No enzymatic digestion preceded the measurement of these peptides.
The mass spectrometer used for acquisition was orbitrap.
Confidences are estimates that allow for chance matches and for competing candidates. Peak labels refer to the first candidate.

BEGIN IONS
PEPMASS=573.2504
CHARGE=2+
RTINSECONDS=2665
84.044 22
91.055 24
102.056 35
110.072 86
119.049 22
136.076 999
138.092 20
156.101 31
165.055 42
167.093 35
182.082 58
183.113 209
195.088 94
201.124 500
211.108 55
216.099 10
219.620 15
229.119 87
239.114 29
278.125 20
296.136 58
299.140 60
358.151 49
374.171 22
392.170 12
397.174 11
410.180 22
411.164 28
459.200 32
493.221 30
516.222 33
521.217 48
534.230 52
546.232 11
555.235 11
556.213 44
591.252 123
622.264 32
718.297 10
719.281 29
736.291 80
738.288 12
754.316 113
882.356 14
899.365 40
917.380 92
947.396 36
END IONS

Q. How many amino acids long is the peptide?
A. 9 residues in total.

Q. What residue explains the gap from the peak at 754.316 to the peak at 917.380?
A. Gap 163.064: tyrosine (Y), residue mass 163.063.

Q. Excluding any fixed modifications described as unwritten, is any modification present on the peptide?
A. Negative.

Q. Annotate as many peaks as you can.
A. 84.044 (imm(E-H2O)); 102.056 (a1); 110.072 (imm(H)); 136.076 (imm(Y)); 167.093 (internal-GH-CO); 182.082 (y1); 195.088 (internal-GH); 201.124 (a2); 211.108 (b2-H2O); 216.099 (internal-TN); 229.119 (b2); 239.114 (internal-HT); 278.125 (internal-GHT-H2O); 296.136 (internal-GHT); 358.151 (internal-YGH); 374.171 (b3-H2O); 397.174 (y3); 410.180 (internal-GHTN); 459.200 (y7^2); 516.222 (y4-H2O); 521.217 (internal-YYGH); 534.230 (y4); 591.252 (y5); 754.316 (y6); 899.365 (y7-H2O); 917.380 (y7); 947.396 (b8-NH3)

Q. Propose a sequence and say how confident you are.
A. EVYYGHTNY [secure]

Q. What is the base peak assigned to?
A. The signal at m/z 136.076 is annotated imm(Y): the immonium ion of tyrosine.

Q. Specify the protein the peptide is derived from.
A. Phospholipase A-2-activating protein (PLAA, Q9Y263), residues 225 to 233.